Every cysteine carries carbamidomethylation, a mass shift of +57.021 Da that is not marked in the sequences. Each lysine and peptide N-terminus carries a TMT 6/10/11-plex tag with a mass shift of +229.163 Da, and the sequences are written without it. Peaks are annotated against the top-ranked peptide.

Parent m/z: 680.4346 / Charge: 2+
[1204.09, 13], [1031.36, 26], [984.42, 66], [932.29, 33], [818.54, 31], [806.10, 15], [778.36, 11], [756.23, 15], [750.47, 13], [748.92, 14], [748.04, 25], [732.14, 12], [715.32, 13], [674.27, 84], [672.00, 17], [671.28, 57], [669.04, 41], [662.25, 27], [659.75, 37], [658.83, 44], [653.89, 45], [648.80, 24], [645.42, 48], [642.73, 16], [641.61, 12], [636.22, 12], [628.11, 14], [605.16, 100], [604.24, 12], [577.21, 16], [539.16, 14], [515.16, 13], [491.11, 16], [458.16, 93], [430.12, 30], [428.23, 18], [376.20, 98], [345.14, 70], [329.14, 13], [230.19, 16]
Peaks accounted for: {"y1": 376.20, "y2": 491.11, "y3": 604.24, "y4": 732.14, "y6": 932.29, "y7": 1031.36, "b1": 329.14, "b2": 428.23, "b3": 515.16, "b4": 628.11, "b5": 756.23, "b7": 984.42, "y4-NH3": 715.32, "p-H2O^2": 671.28}
ID: VVSLQLDK
Estimated probability: 99%
Mods: only the fixed ones
Calculated monoisotopic mass: 1358.8539 Da
Source protein: Semaphorin-6D (Sema6d, Q76KF0)
Location: 487-494
Organism: Mus musculus

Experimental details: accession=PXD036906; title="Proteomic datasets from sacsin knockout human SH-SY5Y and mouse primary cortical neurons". Sample organism: Mus musculus. Protease used: trypsin. The fragments were produced by CID. Expect fragment mass errors of up to 0.5 m/z.